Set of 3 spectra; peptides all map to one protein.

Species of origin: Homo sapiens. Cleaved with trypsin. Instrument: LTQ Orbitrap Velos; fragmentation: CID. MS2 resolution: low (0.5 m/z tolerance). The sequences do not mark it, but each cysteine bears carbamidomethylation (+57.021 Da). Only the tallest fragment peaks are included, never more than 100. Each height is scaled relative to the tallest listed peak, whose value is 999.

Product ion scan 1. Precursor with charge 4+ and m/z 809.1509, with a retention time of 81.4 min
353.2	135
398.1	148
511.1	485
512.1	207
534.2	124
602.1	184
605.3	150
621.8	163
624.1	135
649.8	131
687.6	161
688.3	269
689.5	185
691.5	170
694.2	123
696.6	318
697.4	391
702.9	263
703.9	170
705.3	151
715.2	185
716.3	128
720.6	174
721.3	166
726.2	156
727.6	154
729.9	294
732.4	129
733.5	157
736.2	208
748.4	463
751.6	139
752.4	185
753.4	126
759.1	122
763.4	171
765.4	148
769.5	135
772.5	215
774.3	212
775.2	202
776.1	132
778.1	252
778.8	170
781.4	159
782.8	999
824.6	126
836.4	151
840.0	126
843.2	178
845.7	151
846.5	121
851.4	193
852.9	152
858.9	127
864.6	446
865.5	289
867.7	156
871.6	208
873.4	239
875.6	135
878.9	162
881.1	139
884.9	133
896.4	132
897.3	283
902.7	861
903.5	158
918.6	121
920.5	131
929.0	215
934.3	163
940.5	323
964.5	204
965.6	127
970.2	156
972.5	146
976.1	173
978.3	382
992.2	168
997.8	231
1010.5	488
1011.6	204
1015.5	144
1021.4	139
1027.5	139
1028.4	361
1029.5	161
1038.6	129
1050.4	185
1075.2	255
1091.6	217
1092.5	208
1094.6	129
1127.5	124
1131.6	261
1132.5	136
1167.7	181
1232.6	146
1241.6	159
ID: EDGNILGHK(+8.01)LEYNYNSHNVYIM(+15.99)ADK(+8.01)QK(+8.01)
Probability correct: 99%
Close rivals: -
Assignments: y22+++ = 902.7 | y16++ = 1010.5 | y24+++ = 978.3 | y8+ = 1028.4 | y23+++ = 940.5 | y18++ = 1131.6 | y17++ = 1075.2 | y6+ = 752.4 | y8+ 13C = 1029.5 | y10+ or b21++ = 1241.6 | b8+ = 836.4 | y5+ = 605.3 | b9+ = 972.5 | b15++ = 884.9 | y4+ = 534.2 | y9+ = 1127.5

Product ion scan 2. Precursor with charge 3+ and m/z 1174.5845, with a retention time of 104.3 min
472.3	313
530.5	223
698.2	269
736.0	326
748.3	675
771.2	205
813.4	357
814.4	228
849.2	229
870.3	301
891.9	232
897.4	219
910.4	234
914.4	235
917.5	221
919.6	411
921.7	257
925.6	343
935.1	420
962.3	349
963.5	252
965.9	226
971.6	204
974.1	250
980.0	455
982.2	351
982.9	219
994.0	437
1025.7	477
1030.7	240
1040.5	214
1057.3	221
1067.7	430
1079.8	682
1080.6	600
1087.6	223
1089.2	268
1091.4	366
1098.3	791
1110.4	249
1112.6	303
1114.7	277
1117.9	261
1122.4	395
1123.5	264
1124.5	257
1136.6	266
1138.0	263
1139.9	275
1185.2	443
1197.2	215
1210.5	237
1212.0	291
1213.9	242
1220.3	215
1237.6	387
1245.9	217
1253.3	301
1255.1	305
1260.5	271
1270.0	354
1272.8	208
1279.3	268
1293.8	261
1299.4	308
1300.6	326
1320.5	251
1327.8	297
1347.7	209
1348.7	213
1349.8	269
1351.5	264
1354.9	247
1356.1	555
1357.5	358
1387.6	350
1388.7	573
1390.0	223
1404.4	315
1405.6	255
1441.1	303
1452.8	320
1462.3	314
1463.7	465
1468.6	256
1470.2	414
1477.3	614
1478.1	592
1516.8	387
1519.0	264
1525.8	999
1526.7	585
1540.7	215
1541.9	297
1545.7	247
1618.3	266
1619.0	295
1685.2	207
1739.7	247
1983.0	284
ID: GIDFK(+8.01)EDGNILGHK(+8.01)LEYNYNSHNVYIMADK(+8.01)
Probability correct: 99%
Close rivals: -
Assignments: b26++ = 1525.8 | y9+ = 1098.3 | y6+ = 748.3 | y25++ = 1477.3 | b25+++ = 980.0 | y10+ = 1185.2 | y15++ = 935.1 | b7+ = 813.4 | y21++ = 1270.0 | b24++ = 1387.6 | b24+++ = 925.6 | b13+ = 1404.4 | y12+ = 1462.3 | y4+ = 472.3 | y11+ = 1299.4 | b8+ = 870.3 | y27++ = 1619.0 | y21-H2O++ = 1260.5 | b6+ = 698.2 | y28+++ = 1117.9 | b13+ 13C = 1405.6 | y23++ = 1354.9 | y26++ = 1545.7 | y14+ = 1739.7 | b18++ or y26+++ = 1030.7 | b11+ = 1210.5 | b16++ = 891.9 | b7+ 13C = 814.4 | b14+ = 1540.7 | b14++ or y19+++ = 771.2

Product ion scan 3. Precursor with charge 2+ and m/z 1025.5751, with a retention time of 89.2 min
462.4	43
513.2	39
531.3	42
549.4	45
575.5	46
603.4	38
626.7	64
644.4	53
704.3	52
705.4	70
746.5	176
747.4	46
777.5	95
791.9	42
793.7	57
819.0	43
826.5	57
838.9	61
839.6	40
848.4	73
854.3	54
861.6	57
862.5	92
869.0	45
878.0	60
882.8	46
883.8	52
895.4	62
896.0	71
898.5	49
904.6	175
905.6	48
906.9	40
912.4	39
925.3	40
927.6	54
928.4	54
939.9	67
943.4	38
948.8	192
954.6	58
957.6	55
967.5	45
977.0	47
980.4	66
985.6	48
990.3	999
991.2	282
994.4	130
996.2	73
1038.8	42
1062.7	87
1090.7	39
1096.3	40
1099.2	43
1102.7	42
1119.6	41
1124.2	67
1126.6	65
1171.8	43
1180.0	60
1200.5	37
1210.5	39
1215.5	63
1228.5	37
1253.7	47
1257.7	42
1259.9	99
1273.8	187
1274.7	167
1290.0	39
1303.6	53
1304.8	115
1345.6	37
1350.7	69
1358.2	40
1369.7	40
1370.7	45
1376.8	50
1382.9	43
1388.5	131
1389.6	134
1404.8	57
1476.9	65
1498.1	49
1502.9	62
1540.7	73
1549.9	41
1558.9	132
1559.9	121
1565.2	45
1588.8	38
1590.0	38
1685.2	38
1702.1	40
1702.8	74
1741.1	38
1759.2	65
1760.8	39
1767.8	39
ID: IELK(+8.01)GIDFK(+8.01)EDGNILGHK(+8.01)
Probability correct: 99%
Close rivals: -
Assignments: y9+ = 990.3 | y9+ 13C = 991.2 | b17++ = 948.8 | y11+ = 1273.8 | y7+ = 746.5 | y16++ = 904.6 | y11+ 13C = 1274.7 | y14+ = 1558.9 | y14+ 13C = 1559.9 | b11+ = 1304.8 | b7+ = 777.5 | y10+ = 1126.6 | y8+ = 861.6 | y5+ = 575.5 | y7+ 13C = 747.4 | y12-H2O+ = 1370.7 | b5+ = 549.4 | y4+ = 462.4 | b10-H2O+ = 1171.8 | b15+ = 1702.1

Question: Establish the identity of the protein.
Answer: Green fluorescent protein (GFP, P42212, Aequorea victoria).

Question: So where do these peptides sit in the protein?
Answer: IELKGIDFKEDGNILGHK (123-140), GIDFKEDGNILGHKLEYNYNSHNVYIMADK (127-156), EDGNILGHKLEYNYNSHNVYIMADKQK (132-158).

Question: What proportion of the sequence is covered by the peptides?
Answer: In residues: 36 of 238, or 15%.